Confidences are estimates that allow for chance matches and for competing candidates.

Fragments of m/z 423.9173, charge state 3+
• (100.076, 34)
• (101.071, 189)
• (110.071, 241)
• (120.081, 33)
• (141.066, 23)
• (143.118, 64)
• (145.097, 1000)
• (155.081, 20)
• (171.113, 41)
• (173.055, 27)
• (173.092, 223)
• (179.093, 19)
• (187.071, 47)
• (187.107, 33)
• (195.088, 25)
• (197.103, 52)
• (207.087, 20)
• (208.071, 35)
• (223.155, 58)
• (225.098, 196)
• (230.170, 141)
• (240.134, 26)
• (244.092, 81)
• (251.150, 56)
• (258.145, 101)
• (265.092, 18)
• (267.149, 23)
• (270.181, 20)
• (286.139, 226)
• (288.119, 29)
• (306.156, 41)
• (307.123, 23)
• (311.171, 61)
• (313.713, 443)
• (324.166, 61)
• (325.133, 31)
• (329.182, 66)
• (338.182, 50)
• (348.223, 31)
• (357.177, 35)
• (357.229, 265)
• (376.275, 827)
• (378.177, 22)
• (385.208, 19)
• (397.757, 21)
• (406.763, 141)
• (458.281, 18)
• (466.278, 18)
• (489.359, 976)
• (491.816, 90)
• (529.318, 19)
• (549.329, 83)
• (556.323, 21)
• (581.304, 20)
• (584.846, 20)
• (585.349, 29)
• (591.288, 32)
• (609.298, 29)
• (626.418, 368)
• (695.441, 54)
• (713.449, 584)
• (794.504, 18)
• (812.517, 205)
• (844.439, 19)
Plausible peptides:
- TADGIVSHLK[+229.1629]: 99%
Molecular formula: C53[13C]4H97N14[15N]O17; Precursor mass error: +0.7 ppm; Bonds covered: 8 of 9; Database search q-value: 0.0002; Protein match: Protein disulfide-isomerase (PDIA3, A0ABI8ACP4); Residues: 120-129; Organism: Felis catus; Stretches of unproven order: G4-I5
Peaks accounted for:
110.071 → H immonium
143.118 → internal-GI-CO
145.097 → a2+
155.081 → b2-H2O+
171.113 → internal-GI
173.055 → internal-DG
173.092 → b2+
187.071 → internal-AD
187.107 → internal-VS
197.103 → internal-SH-CO
207.087 → internal-SH-H2O
223.155 → internal-HL-CO
225.098 → internal-SH
230.170 → whole tag
244.092 → internal-ADG
251.150 → internal-HL
270.181 → internal-GIV
286.139 → internal-DGI
288.119 → b3+
306.156 → internal-VSH-H2O
313.713 → y3++
324.166 → internal-VSH
338.182 → internal-SHL
348.223 → y4-H2O++
357.177 → internal-ADGI
357.229 → y4++
376.275 → y1+
385.208 → internal-DGIV
397.757 → y5-H2O++
406.763 → y5++
489.359 → y2+
491.816 → y7++
549.329 → y8++
584.846 → y9++
585.349 → y9++ isotope
626.418 → y3+
695.441 → y4-H2O+
713.449 → y4+
794.504 → y5-H2O+
812.517 → y5+

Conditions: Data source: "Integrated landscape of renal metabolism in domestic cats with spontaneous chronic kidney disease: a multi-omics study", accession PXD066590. The sample was taken from Felis catus. Enzymatic digestion was performed using trypsin. MS used: Orbitrap Fusion Lumos.